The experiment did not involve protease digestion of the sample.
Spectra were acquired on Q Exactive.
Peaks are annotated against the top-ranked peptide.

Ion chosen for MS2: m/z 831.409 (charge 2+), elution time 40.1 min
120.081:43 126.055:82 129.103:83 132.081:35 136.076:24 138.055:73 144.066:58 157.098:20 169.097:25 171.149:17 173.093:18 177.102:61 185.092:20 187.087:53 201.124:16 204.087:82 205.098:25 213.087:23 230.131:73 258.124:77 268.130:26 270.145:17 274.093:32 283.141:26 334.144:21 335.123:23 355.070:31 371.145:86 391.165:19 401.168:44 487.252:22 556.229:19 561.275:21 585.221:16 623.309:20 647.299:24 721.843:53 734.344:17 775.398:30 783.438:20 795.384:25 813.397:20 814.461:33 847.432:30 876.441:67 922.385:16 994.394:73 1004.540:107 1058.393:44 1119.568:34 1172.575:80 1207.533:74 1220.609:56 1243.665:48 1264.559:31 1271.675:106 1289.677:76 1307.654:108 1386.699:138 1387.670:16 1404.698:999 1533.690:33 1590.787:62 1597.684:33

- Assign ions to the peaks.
  647.30 y5+
775.40 y6+
876.44 y7+
1004.54 y8+
1119.57 y9+
1220.61 y10+
1307.65 y11+
1404.70 y12+
1590.79 y13+
258.12 b2+
1386.70 y12-H2O+
1387.67 y12-NH3+
230.13 a2+
157.10 internal PS-CO
185.09 internal PS
401.17 internal PSTD

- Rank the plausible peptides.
  AWPSTDKTKREEVD (0.99)

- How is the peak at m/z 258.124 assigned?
  m/z 258.124, ion b2+, the first 2 residues (AW), charge 1+.

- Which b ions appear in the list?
  b2.